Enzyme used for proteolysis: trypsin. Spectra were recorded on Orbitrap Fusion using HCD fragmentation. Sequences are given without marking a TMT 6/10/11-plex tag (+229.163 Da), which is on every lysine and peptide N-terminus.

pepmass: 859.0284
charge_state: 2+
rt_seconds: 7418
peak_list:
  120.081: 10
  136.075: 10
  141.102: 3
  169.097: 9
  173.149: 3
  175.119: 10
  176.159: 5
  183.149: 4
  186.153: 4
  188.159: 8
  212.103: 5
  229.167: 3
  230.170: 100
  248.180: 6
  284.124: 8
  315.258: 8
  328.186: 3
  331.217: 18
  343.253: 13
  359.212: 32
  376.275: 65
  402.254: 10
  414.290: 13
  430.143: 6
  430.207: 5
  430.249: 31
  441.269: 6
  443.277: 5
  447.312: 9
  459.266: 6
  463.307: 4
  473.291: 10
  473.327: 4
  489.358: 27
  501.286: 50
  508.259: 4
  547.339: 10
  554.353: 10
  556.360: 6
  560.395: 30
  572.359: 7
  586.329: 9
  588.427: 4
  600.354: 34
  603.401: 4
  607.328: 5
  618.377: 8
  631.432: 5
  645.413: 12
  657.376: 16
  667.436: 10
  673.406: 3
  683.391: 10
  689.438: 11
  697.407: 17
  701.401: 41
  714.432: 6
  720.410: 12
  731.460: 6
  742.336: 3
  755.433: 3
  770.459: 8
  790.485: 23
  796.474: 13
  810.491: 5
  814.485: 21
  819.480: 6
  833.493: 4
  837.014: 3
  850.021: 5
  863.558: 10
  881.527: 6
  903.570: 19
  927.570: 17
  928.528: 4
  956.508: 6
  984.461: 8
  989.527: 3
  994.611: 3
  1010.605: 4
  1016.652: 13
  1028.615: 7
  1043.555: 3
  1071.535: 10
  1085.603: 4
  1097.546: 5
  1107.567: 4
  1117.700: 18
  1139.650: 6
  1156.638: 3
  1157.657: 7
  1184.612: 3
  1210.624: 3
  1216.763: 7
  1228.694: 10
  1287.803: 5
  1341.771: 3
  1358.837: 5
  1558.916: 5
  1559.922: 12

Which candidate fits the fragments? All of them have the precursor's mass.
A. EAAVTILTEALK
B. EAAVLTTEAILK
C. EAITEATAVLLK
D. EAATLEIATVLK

Answer: A

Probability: 0.99
Marked peaks:
m/z 376.275: y1
m/z 489.358: y2
m/z 560.395: y3
m/z 689.438: y4
m/z 790.485: y5
m/z 903.570: y6
m/z 1016.652: y7
m/z 1117.700: y8
m/z 1216.763: y9
m/z 1287.803: y10
m/z 1358.837: y11
m/z 359.212: b1
m/z 430.249: b2
m/z 501.286: b3
m/z 600.354: b4
m/z 701.401: b5
m/z 814.485: b6
m/z 927.570: b7
m/z 1028.615: b8
m/z 1157.657: b9
m/z 1228.694: b10
m/z 1341.771: b11
m/z 683.391: b5-H2O
m/z 796.474: b6-H2O
m/z 1010.605: b8-H2O
m/z 1139.650: b9-H2O
m/z 331.217: a1
m/z 402.254: a2
m/z 473.291: a3
m/z 572.359: a4
m/z 673.406: a5
m/z 850.021: parent-H2O++
m/z 230.170: cleaved tag